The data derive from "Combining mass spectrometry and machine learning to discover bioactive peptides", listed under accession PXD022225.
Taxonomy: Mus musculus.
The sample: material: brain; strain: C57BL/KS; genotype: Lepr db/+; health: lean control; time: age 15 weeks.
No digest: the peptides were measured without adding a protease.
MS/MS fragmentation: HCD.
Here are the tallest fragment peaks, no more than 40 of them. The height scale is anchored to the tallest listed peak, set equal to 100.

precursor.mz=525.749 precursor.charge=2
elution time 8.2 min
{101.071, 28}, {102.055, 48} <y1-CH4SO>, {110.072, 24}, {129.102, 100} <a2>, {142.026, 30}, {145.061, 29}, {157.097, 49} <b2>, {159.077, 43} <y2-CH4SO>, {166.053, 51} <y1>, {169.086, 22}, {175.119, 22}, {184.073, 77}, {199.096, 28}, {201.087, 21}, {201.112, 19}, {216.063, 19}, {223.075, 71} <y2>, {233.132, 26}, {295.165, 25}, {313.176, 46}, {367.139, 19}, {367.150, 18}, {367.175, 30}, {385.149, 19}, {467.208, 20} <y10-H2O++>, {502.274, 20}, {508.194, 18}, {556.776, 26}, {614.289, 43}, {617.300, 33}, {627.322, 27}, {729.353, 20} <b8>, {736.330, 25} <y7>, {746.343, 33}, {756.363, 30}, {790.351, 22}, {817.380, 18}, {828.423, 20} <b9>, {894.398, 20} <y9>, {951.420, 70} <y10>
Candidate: VGGTNDKGVGM[Oxidation], probability 0.99
Calculated mass: 1049.4812 Da
Cleavages seen: 6 of 10
From protein: Heme-binding protein 1 (Hebp1, Q9R257)
Position in protein: 66-76
Organism: Mus musculus
Precursor neutral mass: 1049.483 Da
Residues whose order the peaks leave open: G3-T4, N5-G8